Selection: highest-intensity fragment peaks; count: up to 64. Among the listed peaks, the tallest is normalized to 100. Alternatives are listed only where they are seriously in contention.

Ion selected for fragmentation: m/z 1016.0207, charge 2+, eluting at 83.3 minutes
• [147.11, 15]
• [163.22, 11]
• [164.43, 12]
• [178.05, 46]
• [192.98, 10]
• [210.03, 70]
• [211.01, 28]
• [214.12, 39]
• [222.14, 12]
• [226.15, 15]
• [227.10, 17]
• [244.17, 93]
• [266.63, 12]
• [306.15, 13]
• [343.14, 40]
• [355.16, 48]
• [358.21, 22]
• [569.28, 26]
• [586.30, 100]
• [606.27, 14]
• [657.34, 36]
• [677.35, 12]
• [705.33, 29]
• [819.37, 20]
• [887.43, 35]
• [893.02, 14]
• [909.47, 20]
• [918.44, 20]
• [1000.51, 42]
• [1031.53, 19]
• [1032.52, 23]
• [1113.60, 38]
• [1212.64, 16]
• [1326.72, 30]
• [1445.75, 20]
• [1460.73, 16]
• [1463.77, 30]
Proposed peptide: VNPEQHNVLLTEAPMNPK 0.99
Modifications: none
Formula: C88H143N25O28S
Monoisotopic mass: 2030.0255 Da
Error: +0.7 ppm
Backbone bonds with an ion: 12 of 17
Protein's organism: Leishmania tarentolae
Residues whose order the peaks leave open: V1-N2, P3-Q5, T11-E12, P14-M15
Peaks accounted for:
• [147.11, 15] = y1
• [163.22, 11] = ?
• [164.43, 12] = ?
• [178.05, 46] = ?
• [192.98, 10] = ?
• [210.03, 70] = ?
• [211.01, 28] = ?
• [214.12, 39] = b2
• [222.14, 12] = ?
• [226.15, 15] = y2-H2O
• [227.10, 17] = int. PE
• [244.17, 93] = y2
• [266.63, 12] = ?
• [306.15, 13] = ?
• [343.14, 40] = int. PMN
• [355.16, 48] = int. PEQ
• [358.21, 22] = y3
• [569.28, 26] = y5-NH3
• [586.30, 100] = y5
• [606.27, 14] = int. PEQHN
• [657.34, 36] = y6
• [677.35, 12] = ?
• [705.33, 29] = b6
• [819.37, 20] = b7
• [887.43, 35] = y8
• [893.02, 14] = ?
• [909.47, 20] = y16++
• [918.44, 20] = b8
• [1000.51, 42] = y9
• [1031.53, 19] = b9
• [1032.52, 23] = ?
• [1113.60, 38] = y10
• [1212.64, 16] = ?
• [1326.72, 30] = y12
• [1445.75, 20] = b13
• [1460.73, 16] = ?
• [1463.77, 30] = y13

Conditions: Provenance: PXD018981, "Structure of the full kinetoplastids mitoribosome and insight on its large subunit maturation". The study covers Leishmania tarentolae and Trypanosoma cruzi cruzi. Enzyme used for proteolysis: trypsin. The peptide ions were fragmented by HCD; the mass spectrometer was Q Exactive.